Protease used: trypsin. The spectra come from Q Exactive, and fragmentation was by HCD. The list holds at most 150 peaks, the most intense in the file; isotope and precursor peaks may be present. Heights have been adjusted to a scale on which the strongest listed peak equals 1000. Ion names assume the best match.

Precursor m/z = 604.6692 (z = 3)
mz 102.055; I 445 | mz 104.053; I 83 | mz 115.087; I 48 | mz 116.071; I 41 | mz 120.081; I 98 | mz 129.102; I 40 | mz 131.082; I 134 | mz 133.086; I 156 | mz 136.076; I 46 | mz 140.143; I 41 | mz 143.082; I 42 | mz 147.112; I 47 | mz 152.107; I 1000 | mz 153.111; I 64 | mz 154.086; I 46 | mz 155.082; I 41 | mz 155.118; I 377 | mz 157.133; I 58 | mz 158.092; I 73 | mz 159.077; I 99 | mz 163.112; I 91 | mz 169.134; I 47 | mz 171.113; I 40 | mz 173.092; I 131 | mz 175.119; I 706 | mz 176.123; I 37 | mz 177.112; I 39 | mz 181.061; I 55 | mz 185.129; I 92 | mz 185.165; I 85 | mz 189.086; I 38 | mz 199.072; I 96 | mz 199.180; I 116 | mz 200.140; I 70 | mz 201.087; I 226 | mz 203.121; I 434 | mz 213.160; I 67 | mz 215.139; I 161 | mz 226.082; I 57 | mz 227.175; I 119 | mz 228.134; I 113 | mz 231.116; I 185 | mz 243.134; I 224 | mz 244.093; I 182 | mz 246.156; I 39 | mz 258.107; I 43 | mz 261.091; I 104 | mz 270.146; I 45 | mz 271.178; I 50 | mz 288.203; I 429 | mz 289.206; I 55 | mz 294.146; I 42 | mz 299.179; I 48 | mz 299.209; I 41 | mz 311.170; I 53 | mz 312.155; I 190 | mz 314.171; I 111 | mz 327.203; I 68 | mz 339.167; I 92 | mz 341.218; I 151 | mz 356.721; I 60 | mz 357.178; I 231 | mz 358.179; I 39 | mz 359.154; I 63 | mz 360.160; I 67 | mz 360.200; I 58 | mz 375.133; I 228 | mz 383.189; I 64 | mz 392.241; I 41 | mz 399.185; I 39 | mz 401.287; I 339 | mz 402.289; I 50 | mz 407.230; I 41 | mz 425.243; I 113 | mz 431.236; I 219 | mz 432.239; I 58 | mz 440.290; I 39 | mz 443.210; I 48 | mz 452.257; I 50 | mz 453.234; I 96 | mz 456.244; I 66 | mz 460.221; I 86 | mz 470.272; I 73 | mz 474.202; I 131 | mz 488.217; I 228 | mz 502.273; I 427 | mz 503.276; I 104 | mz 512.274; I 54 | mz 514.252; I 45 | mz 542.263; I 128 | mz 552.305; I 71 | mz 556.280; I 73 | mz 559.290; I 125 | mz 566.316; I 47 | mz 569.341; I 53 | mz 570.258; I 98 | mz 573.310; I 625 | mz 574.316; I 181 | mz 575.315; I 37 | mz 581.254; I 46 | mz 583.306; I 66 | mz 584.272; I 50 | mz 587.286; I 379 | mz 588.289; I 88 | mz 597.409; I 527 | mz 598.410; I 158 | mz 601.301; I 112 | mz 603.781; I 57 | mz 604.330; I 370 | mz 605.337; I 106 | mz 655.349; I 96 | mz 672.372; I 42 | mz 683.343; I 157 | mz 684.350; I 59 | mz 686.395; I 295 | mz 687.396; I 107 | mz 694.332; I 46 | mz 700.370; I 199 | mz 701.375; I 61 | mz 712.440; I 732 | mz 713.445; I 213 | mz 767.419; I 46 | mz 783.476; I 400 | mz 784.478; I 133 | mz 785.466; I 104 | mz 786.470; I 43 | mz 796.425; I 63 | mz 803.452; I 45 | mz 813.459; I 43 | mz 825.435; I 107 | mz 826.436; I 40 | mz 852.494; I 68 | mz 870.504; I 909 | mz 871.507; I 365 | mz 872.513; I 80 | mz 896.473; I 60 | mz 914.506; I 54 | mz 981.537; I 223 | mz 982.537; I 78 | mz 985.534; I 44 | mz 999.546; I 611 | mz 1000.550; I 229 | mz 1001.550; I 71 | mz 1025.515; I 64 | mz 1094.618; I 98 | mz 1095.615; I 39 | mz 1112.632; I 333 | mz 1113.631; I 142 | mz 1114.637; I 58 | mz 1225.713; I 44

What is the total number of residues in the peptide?
A total of 15 residues.

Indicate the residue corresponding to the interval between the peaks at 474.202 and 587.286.
With a residue mass of 113.084, leucine or isoleucine (L/I) matches the gap of 113.084.

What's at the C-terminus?
It is arginine (R).

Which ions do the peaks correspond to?
175.119  y1
288.203  y2
401.287  y3
597.409  y4
299.209  y4++
712.440  y5
356.721  y5++
783.476  y6
392.241  y6++
870.504  y7
999.546  y8
1112.632  y9
1225.713  y10
231.116  b2
360.160  b3
474.202  b4
587.286  b5
700.370  b6
813.459  b7
158.092  y1-NH3
271.178  y2-NH3
852.494  y7-H2O
981.537  y8-H2O
1094.618  y9-H2O
570.258  b5-NH3
683.343  b6-NH3
796.425  b7-NH3
203.121  a2
559.290  a5
672.372  a6
131.082  internal SA-CO
159.077  internal SA
199.180  internal LL-CO
200.140  internal NL-CO
215.139  internal LE-CO
226.082  internal EN-H2O
227.175  internal LL
228.134  internal NL
243.134  internal LE
244.093  internal EN
261.091  internal ME
312.155  internal DK[Crotonyl]
339.167  internal ENL-H2O
341.218  internal NLL
357.178  internal ENL
375.133  internal MEN
488.217  internal MENL
102.055  immonium E
104.053  immonium M
176.123  y1 iso1
289.206  y2 iso1
358.179  internal ENL iso1
402.289  y3 iso1
588.289  b5 iso1
598.410  y4 iso1
684.350  b6-NH3 iso1
701.375  b6 iso1
713.445  y5 iso1
784.478  y6 iso1
871.507  y7 iso1
872.513  y7 iso2
982.537  y8-H2O iso1
1000.550  y8 iso1
1001.550  y8 iso2
1095.615  y9-H2O iso1
1113.631  y9 iso1
1114.637  y9 iso2

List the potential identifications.
VMENLLLESADK[Crotonyl]LLR
Reliability: near certain, 99%

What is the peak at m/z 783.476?
That's y6 at m/z 783.476, in other words the last 6 residues (ADKLLR), charge 1+.

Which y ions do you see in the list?
y1, y2, y3, y4, y5, y6, y7, y8, y9 and y10.

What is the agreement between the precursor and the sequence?
The calculated m/z is 604.6694, so the error is -0.3 ppm.